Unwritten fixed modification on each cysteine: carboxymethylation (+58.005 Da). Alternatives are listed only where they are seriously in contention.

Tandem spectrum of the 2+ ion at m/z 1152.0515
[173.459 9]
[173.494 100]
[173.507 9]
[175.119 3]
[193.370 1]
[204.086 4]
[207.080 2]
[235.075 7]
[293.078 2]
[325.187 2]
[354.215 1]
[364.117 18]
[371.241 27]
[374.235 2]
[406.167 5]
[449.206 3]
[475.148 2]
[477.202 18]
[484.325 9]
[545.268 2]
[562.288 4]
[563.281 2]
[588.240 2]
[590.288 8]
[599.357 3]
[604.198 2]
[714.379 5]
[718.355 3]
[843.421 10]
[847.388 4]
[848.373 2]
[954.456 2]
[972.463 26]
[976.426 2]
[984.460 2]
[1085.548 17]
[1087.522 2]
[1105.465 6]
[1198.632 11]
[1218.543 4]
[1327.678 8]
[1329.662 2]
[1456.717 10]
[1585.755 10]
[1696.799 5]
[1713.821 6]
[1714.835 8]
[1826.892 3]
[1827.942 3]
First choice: AM(+31.99)ELLQEEELIEEDDIPVR
P(correct): 85%
Next best: none of these, probability 15%
Molecular formula: C97H159N23O39S | Theoretical neutral mass: 2302.0886 Da | Backbone bonds with an ion: 16 of 18 | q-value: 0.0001 | Neutral mass: 2302.088 Da
Fragment matches:
175.119: y1+
371.241: y3+
484.325: y4+
599.357: y5+
714.379: y6+
843.421: y7+
972.463: y8+
1085.548: y9+
1198.632: y10+
1327.678: y11+
1456.717: y12+
1585.755: y13+
1713.821: y14+
1826.892: y15+
235.075: b2+
364.117: b3+
477.202: b4+
590.288: b5+
847.388: b7+
976.426: b8+
1105.465: b9+
354.215: y3-NH3+
954.456: y8-H2O+
1696.799: y14-NH3+
207.080: a2+
449.206: a4+
562.288: a5+
293.078: int. M(+31.99)E
406.167: int. M(+31.99)EL
1714.835: y14+ isotope

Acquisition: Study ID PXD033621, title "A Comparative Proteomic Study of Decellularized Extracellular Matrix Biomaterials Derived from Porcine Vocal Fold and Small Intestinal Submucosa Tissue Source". The sample was taken from Sus scrofa. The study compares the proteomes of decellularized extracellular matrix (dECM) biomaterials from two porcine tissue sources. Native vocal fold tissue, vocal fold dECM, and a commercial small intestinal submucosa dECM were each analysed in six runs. Sample conditions: material: small intestinal submucosa; treatment: decellularized (commercial). Protease used: trypsin. Data acquired on Orbitrap Fusion.